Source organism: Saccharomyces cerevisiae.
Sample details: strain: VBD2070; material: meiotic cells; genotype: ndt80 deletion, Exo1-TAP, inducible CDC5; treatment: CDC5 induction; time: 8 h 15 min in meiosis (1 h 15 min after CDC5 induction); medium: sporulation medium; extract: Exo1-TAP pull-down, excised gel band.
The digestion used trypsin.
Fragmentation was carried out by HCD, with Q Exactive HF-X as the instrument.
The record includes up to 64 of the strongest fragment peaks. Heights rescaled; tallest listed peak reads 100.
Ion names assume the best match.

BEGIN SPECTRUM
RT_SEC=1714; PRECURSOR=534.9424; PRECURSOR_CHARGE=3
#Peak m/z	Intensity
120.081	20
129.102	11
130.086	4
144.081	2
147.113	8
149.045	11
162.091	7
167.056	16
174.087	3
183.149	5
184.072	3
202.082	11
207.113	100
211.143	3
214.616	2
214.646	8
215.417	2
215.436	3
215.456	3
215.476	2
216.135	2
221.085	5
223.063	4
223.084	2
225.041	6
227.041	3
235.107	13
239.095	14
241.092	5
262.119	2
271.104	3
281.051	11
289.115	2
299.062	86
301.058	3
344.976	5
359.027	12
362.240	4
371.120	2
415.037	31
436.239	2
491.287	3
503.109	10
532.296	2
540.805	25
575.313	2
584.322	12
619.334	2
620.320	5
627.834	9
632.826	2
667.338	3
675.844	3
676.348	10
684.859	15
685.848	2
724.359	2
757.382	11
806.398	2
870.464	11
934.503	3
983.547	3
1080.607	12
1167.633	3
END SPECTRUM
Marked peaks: imm(F) at 120.081; y1-H2O at 129.102; y1-NH3 at 130.086; y1 at 147.113; int(NS-CO) at 174.087; int(PI-CO) at 183.149; int(NS-H2O) at 184.072; int(NS) at 202.082; a2 at 207.113; int(PI) at 211.143; int(SK) at 216.135; b2 at 235.107; int(FN) at 262.119; int(NSS-H2O) at 271.104; int(NSS) at 289.115; y3 at 362.240; y4 at 491.287; y9-NH3++ at 532.296; y9++ at 540.805; y10-H2O++ at 575.313; y10++ at 584.322; y11-NH3++ at 619.334; y5 at 620.320; y11++ at 627.834; y12-H2O++ at 675.844; y12-NH3++ at 676.348; y12++ at 684.859; y6 at 757.382; y7 at 870.464; y8 at 983.547; y9 at 1080.607; y10 at 1167.633
Assignment: SFNSSPILHEESKK [very strong, 99%]
Molecular formula: C70H111N19O24; Calculated mass: 1601.8049 Da; Precursor error: +0.3 ppm; Species: Saccharomyces cerevisiae; Order taken from the database: S1-F2, S12-K13